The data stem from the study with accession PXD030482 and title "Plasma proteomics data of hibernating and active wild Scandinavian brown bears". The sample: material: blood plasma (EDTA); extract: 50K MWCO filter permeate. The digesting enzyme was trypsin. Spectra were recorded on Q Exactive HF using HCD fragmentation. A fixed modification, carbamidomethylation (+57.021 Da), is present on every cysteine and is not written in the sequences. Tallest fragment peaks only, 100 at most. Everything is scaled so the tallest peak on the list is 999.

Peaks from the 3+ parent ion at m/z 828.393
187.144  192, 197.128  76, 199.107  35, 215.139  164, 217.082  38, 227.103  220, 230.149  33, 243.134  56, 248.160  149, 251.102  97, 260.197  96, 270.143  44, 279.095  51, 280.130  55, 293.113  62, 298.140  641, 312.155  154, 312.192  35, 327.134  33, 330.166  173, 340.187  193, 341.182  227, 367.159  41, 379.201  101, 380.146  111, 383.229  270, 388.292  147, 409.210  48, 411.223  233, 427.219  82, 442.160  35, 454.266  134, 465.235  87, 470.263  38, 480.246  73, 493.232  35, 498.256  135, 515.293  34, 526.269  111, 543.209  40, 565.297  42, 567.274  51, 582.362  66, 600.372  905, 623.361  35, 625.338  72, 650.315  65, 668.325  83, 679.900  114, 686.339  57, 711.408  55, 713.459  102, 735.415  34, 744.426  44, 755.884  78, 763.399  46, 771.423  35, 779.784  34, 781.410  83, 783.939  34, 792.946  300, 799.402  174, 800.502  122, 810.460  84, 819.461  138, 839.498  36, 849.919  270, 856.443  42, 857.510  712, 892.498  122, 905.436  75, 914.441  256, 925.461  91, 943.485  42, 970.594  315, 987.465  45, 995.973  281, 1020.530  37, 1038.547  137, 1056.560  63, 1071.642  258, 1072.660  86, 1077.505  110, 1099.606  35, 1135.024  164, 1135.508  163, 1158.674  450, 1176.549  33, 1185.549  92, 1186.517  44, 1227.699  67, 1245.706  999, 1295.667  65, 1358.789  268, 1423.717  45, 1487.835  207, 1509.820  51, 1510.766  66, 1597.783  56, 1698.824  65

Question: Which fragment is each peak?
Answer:
248.160,y2 +TK
379.201,y3 +M
526.269,y4 +F
625.338,y5 +V
892.498,y8 +PGI
1295.667,y11 +CSR
1423.717,y12 +Q
1510.766,y13 +S
755.884,y13++
1597.783,y14 +S
799.402,y14++
1698.824,y15 +T
849.919,y15++
914.441,y16++ +E
995.973,y17++ +Y
1077.505,y18++ +Y
1135.024,y19++ +D
1185.549,y20++ +T
215.139,b2 +IT
330.166,b3 +D
493.232,b4 +Y
230.149,y2-H2O
905.436,y16-H2O++
987.465,y17-NH3++
1176.549,y20-H2O++
197.128,b2-H2O
312.155,b3-H2O
187.144,a2
465.235,a4
380.146,int. TDY
442.160,int. DYY
543.209,int. TDYY

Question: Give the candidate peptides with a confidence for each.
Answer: ITDYYETSSQCSRPGIVFMTK
Confidence: almost certain, 99%
Could also be: none found

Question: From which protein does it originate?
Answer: Chemokine interleukin-8-like domain-containing protein (A0A452QK18, Ursus americanus), residues 88 to 108 (other genes whose proteins hold it: 1).

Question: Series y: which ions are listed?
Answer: y2, y3, y4, y5, y8, y11, y12, y13, y14, y15, y16, y17, y18, y19 and y20.

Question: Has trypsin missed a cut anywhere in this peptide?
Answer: No.